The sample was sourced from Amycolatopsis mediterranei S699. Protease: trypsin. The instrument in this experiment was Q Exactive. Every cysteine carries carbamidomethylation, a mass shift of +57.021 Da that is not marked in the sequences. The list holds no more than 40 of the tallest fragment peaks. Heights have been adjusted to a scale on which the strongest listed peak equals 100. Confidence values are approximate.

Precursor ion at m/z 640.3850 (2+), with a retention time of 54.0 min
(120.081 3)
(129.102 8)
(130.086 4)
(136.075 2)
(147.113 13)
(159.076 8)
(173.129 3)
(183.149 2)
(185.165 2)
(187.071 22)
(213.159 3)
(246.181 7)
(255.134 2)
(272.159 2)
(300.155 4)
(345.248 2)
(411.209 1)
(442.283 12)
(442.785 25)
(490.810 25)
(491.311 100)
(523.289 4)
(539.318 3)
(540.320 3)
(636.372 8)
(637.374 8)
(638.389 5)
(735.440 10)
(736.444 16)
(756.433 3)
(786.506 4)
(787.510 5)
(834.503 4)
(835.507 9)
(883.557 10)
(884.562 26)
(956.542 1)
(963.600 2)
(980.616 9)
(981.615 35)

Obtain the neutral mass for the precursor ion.
Computed: 1278.755 Da. Method: (m/z − 1.00728) × 2.

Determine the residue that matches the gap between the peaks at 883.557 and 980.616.
A residue mass of 97.053, that of proline (P), matches the observed gap of 97.059.

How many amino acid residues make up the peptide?
Peptide length = 13 residues.

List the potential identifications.
DALPPGSALLVVK, high

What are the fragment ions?
y10++ 490.810, b2 187.071, y1 147.113, y9++ 442.283, y9 883.557, y10 980.616, a2 159.076, y1-H2O 129.102, y2 246.181, b3 300.155, y8 786.506, y1-NH3 130.086, internal PPGSAL 523.289, internal PGSALL 539.318, y3 345.248, a3 272.159

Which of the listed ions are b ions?
b2 and b3.

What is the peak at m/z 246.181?
m/z 246.181 represents y2, namely the last 2 residues (VK), charge 1+.

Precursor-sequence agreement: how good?
That is an error of +0.6 ppm, since the calculated m/z is 640.3846.